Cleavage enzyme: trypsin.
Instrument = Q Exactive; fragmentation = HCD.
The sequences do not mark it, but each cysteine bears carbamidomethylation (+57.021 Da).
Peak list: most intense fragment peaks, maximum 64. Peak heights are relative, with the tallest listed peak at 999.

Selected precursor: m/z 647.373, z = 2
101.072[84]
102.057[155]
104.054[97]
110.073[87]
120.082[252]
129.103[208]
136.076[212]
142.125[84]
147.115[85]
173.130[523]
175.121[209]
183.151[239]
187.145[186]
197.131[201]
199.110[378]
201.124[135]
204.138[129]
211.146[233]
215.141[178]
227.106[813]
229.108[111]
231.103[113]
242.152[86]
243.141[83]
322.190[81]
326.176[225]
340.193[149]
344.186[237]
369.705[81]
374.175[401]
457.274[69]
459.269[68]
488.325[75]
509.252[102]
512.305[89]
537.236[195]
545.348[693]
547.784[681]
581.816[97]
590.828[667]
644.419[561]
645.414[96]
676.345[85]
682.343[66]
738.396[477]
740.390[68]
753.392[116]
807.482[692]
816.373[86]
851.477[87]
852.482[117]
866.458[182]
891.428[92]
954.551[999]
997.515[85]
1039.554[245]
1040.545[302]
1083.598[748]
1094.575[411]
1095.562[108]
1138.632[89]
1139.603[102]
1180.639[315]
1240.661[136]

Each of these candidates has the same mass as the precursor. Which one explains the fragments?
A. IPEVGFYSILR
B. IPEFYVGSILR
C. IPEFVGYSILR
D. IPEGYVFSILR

The peptide is IPEFYVGSILR (B).

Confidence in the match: near certain
Peak annotations: 102.057: imm E | 120.082: imm F | 136.076: imm Y | 173.130: internal-SI-CO | 175.121: y1 | 183.151: a2 | 199.110: internal-PE-CO | 201.124: internal-SI | 211.146: b2 | 227.106: internal-PE | 340.193: b3 | 374.175: internal-PEF | 488.325: y4 | 545.348: y5 | 581.816: y10-H2O²⁺ | 590.828: y10²⁺ | 644.419: y6 | 807.482: y7 | 954.551: y8 | 1083.598: y9 | 1180.639: y10